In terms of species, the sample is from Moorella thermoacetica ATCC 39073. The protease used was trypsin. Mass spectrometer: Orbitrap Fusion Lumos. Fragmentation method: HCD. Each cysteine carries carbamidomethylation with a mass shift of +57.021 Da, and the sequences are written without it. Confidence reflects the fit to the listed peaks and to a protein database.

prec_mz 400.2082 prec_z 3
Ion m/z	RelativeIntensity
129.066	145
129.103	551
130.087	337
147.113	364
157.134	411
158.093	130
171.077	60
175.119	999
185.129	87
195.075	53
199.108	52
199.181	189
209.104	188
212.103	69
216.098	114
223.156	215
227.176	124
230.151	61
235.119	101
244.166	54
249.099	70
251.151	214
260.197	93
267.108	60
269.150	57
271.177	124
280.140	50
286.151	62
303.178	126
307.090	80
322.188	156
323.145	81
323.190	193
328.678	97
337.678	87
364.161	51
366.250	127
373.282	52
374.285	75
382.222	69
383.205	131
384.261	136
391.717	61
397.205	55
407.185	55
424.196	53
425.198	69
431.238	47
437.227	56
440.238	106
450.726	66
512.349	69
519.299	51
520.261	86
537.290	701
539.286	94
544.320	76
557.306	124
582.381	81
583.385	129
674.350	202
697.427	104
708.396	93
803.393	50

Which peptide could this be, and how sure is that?
#1 ALNPEHPHQR 99%

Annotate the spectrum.
a2+	157.13
y1-NH3+	158.09
y1+	175.12
b2+	185.13
y4++	269.15
a3+	271.18
y2-NH3+	286.15
y2+	303.18
y5++	337.68
internal PEH	364.16
y3+	440.24
y7++	450.73
y4-NH3+	520.26
y4+	537.29
y5+	674.35
y6+	803.39

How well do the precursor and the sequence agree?
Calculation gives m/z 400.2074, hence an error of +2.1 ppm.

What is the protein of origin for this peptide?
Pyruvate:ferredoxin oxidoreductase (Moth_0064, Q2RMD6), residues 205 to 214 (not unique: other genes encoding it, 1).